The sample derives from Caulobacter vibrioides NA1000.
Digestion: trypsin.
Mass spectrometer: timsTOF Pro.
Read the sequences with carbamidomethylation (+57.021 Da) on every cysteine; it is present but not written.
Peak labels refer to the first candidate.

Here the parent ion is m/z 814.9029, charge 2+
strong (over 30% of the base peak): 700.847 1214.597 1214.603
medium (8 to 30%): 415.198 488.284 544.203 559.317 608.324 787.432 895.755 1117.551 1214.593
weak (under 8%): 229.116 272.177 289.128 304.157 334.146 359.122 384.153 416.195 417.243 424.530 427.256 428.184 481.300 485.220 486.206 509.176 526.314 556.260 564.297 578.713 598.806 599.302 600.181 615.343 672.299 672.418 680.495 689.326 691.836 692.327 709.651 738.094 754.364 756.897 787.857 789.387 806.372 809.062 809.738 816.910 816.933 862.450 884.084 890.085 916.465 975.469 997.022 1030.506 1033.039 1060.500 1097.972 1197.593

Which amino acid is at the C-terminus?
Arginine, i.e. R.

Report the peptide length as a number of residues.
It contains 14 residues.

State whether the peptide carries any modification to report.
Yes, the peptide is modified: deamidation on Q13.

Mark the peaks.
b2 at 229.116, y2 at 304.157, internal-NED at 359.122, b3 at 415.198, y3 at 417.243, y4 at 488.284, y5 at 559.317, y11-H2O²⁺ at 598.806, y11-NH3²⁺ at 599.302, y12-H2O²⁺ at 691.836, y12-NH3²⁺ at 692.327, y12²⁺ at 700.847, y7 at 787.432, parent-NH3²⁺ at 806.372, y8 at 916.465, y9 at 1030.506, y10 at 1117.551, y11-NH3 at 1197.593, y11 at 1214.603

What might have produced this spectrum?
DIWPSNEDIAALQ(deam)R (confidence 99%)